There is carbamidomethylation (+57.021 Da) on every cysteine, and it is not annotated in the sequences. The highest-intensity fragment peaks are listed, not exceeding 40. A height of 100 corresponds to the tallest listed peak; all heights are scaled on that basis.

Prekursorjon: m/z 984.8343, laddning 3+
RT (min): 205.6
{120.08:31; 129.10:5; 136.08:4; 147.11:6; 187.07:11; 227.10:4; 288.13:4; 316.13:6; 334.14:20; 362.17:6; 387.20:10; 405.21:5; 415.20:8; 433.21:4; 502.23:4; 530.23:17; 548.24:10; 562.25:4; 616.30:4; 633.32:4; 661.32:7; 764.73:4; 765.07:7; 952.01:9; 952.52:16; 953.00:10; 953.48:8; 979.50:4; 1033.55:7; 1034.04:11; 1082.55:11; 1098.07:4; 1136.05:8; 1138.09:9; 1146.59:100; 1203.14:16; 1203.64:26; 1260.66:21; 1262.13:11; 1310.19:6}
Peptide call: EGFVDLPEYPFGLESRVATRWDIQK
Reliability: 0.90
Modified residues: none | Cleavages seen: 9 of 24 | Protein match: S-methylmethionine--homocysteine S-methyltransferase BHMT2 (BHMT2, Q9H2M3) | Measured neutral mass: 2951.481 Da | Stretches of unproven order: E1-G2, P10-Q24
Peak annotations: F immonium = 120.08 | y1-H2O = 129.10 | Y immonium = 136.08 | y1 = 147.11 | b2 = 187.07 | internal-PE = 227.10 | b3-H2O = 316.13 | b3 = 334.14 | internal-FVD = 362.17 | a4 = 405.21 | b4-H2O = 415.20 | b4 = 433.21 | b5-H2O = 530.23 | b5 = 548.24 | a6 = 633.32 | b6 = 661.32 | y16 2+ = 952.01 | y16 2+ 13C = 952.52 | y17 2+ = 1033.55 | y17 2+ 13C = 1034.04 | y18 2+ = 1098.07 | y19-NH3 2+ = 1138.09 | y19 2+ = 1146.59 | y20 2+ = 1203.14 | y20 2+ 13C = 1203.64 | y21 2+ = 1260.66 | y22 2+ = 1310.19

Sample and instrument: Sample organism: Homo sapiens. Experimental condition: method: Q Exactive, LC-MS/MS. Peptides were produced with trypsin as the protease. The method of fragmentation was HCD.